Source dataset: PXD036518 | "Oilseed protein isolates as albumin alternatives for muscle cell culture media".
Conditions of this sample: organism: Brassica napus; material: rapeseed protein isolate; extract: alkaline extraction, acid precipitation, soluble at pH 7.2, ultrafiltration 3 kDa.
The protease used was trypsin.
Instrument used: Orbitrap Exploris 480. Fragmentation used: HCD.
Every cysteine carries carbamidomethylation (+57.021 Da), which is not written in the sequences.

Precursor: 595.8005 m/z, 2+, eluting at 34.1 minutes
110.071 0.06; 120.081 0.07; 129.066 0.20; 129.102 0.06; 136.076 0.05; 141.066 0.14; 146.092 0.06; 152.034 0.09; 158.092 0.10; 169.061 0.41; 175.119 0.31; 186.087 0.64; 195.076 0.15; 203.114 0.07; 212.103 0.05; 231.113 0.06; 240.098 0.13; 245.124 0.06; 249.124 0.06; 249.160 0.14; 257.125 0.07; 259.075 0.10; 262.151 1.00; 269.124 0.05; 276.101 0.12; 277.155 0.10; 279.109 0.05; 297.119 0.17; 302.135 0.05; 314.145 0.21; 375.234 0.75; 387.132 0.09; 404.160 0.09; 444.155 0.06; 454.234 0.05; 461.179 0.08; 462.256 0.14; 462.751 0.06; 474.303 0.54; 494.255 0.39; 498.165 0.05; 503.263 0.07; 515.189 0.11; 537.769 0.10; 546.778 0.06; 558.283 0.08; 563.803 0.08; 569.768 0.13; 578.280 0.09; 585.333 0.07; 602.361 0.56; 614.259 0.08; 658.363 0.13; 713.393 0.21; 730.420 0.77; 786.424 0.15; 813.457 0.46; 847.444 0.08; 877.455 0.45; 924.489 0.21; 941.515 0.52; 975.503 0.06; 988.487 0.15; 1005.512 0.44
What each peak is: {"a2": 158.092, "b2-NH3": 169.061, "y1": 175.119, "b2": 186.087, "y2-NH3": 245.124, "internal-QQ": 257.125, "y2": 262.151, "internal-QM[Oxidation]": 276.101, "b3-NH3": 297.119, "b3": 314.145, "y3": 375.234, "internal-QQM[Oxidation]": 404.160, "b4-NH3": 444.155, "b4": 461.179, "y4": 474.303, "y8-H2O(2+)": 494.255, "y8(2+)": 503.263, "y9-H2O(2+)": 558.283, "parent-CH4SO(2+)": 563.803, "y5-NH3": 585.333, "y5": 602.361, "y6-NH3": 713.393, "y6": 730.420, "y7-CH4SO": 813.457, "y7": 877.455, "y8-CH4SO": 941.515, "y8-NH3": 988.487, "y8": 1005.512}
Candidate peptides:
1) GQQM[Oxidation]QQVISR: near certain, 99%
Precursor error: -0.8 ppm | Bond coverage: 8 of 9 | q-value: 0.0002 | Cleavage: one end was not made by the enzyme